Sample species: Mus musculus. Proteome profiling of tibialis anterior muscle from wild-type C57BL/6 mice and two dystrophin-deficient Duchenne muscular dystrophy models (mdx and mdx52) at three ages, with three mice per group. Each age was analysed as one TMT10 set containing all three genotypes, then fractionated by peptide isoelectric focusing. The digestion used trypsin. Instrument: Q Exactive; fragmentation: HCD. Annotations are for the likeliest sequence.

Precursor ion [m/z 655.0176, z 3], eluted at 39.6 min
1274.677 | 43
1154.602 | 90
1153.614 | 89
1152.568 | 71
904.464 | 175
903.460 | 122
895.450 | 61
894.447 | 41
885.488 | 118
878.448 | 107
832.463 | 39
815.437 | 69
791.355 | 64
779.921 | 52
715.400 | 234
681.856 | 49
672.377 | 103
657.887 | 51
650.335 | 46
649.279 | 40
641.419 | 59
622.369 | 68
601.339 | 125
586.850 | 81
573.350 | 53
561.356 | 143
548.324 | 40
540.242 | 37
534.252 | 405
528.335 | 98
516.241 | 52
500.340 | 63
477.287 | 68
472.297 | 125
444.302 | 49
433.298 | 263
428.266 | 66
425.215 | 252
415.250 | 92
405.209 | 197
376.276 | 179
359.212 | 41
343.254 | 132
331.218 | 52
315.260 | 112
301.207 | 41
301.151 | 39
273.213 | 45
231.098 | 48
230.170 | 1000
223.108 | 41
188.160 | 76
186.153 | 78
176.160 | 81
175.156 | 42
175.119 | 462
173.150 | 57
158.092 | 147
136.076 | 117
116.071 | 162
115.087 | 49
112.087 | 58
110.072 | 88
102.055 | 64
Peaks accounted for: 102.055 -> imm E, 112.087 -> imm R-NH3, 158.092 -> y(1)-NH3+, 175.119 -> y(1)+, 230.170 -> whole tag, 301.151 -> y(2)-NH3+, 315.260 -> a(1)+, 343.254 -> b(1)+, 405.209 -> y(3)+, 444.302 -> a(2)+, 472.297 -> b(2)+, 500.340 -> int K[+229.1629]AA, 516.241 -> y(4)-H2O+, 534.252 -> y(4)+, 573.350 -> a(3)+, 586.850 -> b(6)++, 601.339 -> b(3)+, 622.369 -> b(7)++, 649.279 -> y(5)+, 657.887 -> b(8)++, 672.377 -> b(4)+, 681.856 -> y(10)++, 715.400 -> b(9)++, 779.921 -> b(10)++, 791.355 -> y(7)+, 815.437 -> b(5)+
Sequence: [+229.1629]-LEEAE[+14.0157]K[+229.1629]AADESE[+14.0157]R
Estimated probability: 90%
Elemental formula: C77[13C]8H141N19[15N]2O31 | Calculated mass: 1962.0311 Da | Error: -0.1 ppm | Share of listed intensity explained: 54% | Precursor neutral mass: 1962.031 Da | Order not shown by the fragments: S11-E12